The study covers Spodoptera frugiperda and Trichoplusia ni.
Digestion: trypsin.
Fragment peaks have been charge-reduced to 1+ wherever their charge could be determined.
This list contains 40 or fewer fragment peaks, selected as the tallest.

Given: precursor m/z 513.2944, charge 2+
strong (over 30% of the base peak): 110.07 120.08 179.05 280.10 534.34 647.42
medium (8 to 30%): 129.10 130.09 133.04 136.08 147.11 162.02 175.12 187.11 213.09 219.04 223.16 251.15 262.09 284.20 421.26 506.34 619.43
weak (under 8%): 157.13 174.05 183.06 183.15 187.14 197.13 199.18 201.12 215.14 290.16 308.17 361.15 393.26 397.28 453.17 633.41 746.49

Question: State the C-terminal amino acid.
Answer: C, cysteine.

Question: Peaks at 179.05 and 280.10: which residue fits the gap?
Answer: Gap of 101.05 observed, consistent with residue mass 101.05 for threonine (T).

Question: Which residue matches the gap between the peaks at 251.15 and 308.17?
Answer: Subtraction gives 57.02, which matches the residue mass of glycine (G) (57.02).

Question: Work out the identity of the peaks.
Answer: 110.07 = imm(H), 133.04 = imm(C(cam)), 179.05 = y_1, 201.12 = int. VT, 223.16 = a_2, 251.15 = b_2, 262.09 = y_2-H2O, 280.10 = y_2, 284.20 = int. LGL, 290.16 = b_3-H2O, 308.17 = b_3, 361.15 = y_3-H2O, 393.26 = a_4, 397.28 = int. LGLL, 421.26 = b_4, 506.34 = a_5, 534.34 = b_5, 619.43 = a_6, 647.42 = b_6, 746.49 = b_7

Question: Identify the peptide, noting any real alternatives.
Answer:
  HLGLLLVTC(cam) [99%]

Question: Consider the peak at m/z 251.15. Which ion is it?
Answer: m/z 251.15 represents b_2, namely the first 2 residues (HL), charge 1+.

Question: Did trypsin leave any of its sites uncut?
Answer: It has none.